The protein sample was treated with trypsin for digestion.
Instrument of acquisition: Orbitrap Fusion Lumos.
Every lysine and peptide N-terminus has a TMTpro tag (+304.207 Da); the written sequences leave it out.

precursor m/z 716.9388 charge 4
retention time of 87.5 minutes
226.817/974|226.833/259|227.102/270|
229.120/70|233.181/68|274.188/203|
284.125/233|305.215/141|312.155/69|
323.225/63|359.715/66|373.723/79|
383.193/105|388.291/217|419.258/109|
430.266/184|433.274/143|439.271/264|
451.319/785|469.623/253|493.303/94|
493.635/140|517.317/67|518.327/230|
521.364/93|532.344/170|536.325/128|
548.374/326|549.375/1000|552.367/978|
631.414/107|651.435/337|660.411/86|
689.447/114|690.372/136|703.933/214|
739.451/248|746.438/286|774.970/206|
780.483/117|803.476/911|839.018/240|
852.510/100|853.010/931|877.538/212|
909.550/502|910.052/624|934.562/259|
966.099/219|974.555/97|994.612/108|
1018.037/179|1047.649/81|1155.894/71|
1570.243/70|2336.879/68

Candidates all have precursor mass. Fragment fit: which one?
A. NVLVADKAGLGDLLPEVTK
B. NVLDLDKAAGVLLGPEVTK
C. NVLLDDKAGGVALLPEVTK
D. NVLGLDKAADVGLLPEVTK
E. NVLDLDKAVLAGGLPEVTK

NVLDLDKAAGVLLGPEVTK, listed as B. How many b and y ions does each candidate match? 10 for A, 21 for B, 13 for C, 12 for D and 16 for E.

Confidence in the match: high
Peak assignments: 227.10 = int. PE, 229.12 = int. LD, 284.13 = int. GPE, 305.22 = tag ion, 383.19 = int. GPEV, 419.26 = b1, 430.27 = y5-18^2+, 439.27 = y5^2+, 451.32 = y1, 518.33 = b2, 552.37 = y2, 631.41 = b3, 651.44 = y3, 703.93 = b7^2+, 739.45 = b8^2+, 746.44 = b4, 774.97 = b9^2+, 780.48 = y4, 803.48 = b10^2+, 853.01 = b11^2+, 877.54 = y5, 909.55 = b12^2+, 910.05 = b12^2+ M+1, 934.56 = y6, 966.10 = b13^2+, 974.56 = b6, 994.61 = b14^2+, 1047.65 = y7